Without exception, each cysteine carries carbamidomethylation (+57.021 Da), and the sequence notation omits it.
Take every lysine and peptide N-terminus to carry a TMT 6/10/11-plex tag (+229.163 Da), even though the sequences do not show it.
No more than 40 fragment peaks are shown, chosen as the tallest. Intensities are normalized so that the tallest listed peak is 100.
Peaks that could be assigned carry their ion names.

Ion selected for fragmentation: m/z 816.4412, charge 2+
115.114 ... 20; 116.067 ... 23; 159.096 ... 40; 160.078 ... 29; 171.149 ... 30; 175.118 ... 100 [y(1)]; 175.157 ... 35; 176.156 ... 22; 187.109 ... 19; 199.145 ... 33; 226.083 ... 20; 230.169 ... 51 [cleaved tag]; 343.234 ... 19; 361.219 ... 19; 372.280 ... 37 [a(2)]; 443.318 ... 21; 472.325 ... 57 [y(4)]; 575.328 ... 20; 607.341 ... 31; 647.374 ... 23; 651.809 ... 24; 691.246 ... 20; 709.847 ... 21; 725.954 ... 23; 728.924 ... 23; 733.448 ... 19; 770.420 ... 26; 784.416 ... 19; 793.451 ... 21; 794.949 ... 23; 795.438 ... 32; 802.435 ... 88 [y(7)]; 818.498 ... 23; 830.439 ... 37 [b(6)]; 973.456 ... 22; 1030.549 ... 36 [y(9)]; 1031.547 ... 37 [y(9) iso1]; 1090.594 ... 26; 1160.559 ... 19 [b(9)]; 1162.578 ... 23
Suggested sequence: GLSDLDSQDVVVR
Estimated confidence: strong, 90%
Theoretical neutral mass: 1630.8729 Da
Backbone bonds with an ion: 4 of 12
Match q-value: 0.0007
Measured neutral mass: 1630.868 Da

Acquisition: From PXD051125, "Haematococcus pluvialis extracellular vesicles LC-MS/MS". Recorded for this sample: organism: Haematococcus pluvialis; material: extracellular vesicles from culture medium; treatment: high light (350 µmol/m2/s) and sodium acetate (45 mM) stress; extract: exosome protein extraction kit, tryptic peptides; method: TMT labelling, HPLC fractionation, LC-MS/MS. The digesting enzyme was trypsin.